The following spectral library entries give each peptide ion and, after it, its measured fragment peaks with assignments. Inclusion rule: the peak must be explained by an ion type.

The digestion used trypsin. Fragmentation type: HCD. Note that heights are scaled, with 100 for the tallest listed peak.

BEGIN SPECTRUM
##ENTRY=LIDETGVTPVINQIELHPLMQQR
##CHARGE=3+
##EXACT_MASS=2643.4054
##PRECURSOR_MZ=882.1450
Mass         Rel. Int.    annotation
--------------------------------------
110.071      21           immonium H
169.134      16           int(PV-CO)
175.119      12           y1
197.129      21           int(PV)
199.181      75           a2
201.124      9            int(VT)
217.082      6            int(DE-CO)
223.156      7            int(LH-CO)
227.176      22           b2
229.119      7            int(ID)
243.109      7            int(NQ)
245.077      18           int(DE)
251.150      7            int(LH)
258.145      11           int(TGV)
298.176      13           int(VTP)
310.213      7            int(PVI)
328.114      10           int(DET-H2O)
342.203      21           b3
346.125      15           int(DET)
356.193      9            int(INQ)
358.161      7            int(IDE)
359.193      5            int(TGVT)
403.146      8            int(DETG)
424.255      6            int(PVIN)
431.237      8            y3
552.315      8            int(PVINQ)
562.277      9            y4
753.896      8            y12++
754.400      9            y12++ iso1
755.391      5            y6-NH3
772.414      100          y6
810.439      9            y13++
810.940      14           y13++ iso1
899.990      5            y15-NH3++
900.488      9            y15-NH3++ iso1
908.500      29           y15++
909.000      53           y15++ iso1
909.477      50           y7
959.023      14           y16++
1022.558     22           y8
1151.601     32           y9
1264.685     19           y10
1392.741     8            y11
1393.745     9            y11 iso1
1506.787     23           y12
1507.789     29           y12 iso1
1619.872     9            y13
1620.873     12           y13 iso1
1815.993     7            y15
1816.993     14           y15 iso1
END SPECTRUM
Est. probability: 99%